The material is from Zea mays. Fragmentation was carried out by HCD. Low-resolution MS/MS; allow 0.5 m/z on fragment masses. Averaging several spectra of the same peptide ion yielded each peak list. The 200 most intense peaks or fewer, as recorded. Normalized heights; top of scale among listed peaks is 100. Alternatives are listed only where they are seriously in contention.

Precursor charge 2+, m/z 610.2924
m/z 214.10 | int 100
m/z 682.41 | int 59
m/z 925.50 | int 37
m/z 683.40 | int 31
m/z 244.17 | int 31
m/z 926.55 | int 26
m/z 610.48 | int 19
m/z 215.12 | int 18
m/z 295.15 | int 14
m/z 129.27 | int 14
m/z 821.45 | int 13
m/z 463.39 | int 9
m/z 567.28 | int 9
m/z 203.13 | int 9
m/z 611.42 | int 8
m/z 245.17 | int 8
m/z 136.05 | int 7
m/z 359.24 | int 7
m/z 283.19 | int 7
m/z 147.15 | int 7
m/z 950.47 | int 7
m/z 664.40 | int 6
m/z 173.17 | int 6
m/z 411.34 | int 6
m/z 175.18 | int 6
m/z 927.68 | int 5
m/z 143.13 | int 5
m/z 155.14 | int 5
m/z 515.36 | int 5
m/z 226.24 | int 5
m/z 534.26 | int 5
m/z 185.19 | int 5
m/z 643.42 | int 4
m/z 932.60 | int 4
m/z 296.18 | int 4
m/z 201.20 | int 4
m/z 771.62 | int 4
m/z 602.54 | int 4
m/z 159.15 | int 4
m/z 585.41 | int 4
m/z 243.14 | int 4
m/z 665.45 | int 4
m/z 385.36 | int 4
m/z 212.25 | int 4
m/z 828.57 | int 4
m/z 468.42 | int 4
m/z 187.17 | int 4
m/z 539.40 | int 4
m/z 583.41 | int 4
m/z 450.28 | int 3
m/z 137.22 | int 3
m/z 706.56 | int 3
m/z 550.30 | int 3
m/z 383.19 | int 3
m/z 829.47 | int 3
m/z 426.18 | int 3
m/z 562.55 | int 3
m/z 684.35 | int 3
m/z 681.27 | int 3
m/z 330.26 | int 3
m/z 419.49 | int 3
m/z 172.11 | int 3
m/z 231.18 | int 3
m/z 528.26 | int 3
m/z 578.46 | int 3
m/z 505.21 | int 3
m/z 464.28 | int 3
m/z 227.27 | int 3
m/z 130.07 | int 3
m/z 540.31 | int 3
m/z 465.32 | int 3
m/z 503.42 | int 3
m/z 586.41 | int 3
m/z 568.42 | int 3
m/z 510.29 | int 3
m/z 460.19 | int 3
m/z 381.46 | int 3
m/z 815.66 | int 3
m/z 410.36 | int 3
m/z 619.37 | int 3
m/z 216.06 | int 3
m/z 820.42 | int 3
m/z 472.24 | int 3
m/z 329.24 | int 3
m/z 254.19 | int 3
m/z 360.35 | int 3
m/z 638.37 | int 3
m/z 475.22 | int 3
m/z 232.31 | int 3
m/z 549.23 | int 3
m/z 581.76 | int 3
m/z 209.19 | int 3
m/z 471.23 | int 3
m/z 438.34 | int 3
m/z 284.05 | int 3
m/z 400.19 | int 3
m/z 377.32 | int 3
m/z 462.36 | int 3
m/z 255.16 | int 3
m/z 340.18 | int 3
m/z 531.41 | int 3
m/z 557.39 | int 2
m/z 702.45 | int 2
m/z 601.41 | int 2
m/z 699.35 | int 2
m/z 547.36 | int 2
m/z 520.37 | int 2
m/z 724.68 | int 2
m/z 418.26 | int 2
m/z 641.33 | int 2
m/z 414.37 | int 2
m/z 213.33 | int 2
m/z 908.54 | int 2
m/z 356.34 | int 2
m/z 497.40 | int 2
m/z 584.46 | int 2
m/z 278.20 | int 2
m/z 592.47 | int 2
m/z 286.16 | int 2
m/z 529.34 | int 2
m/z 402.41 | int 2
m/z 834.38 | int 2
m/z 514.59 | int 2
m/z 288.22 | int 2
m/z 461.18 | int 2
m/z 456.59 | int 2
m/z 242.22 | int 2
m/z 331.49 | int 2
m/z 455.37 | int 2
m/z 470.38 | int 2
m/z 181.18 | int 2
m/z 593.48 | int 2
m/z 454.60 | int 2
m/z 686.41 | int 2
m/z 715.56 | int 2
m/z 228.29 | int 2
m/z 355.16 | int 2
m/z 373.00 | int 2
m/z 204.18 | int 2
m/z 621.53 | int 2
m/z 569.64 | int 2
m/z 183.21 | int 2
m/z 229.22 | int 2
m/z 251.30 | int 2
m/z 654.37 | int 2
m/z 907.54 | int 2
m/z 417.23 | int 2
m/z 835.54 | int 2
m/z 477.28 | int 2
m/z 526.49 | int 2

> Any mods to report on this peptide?
Yes, this peptide carries oxidation on M2.

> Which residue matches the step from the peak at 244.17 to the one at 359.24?
Gap 115.07: aspartate (D), residue mass 115.03.

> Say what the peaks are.
mz,ion
147.15,y1
244.17,y2
359.24,y3
515.36,y5
925.50,y11
463.39,y11^2
295.15,b2
129.27,y1-H2O
907.54,y11-H2O
926.55,y11 iso1

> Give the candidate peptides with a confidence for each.
FM[+15.9949]PGGAGAGVDPK (99%)

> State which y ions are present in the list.
y1, y2, y3, y5 and y11.

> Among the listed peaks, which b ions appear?
b2.

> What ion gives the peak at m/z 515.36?
It is y5 at m/z 515.36: the last 5 residues (GVDPK), charge 1+.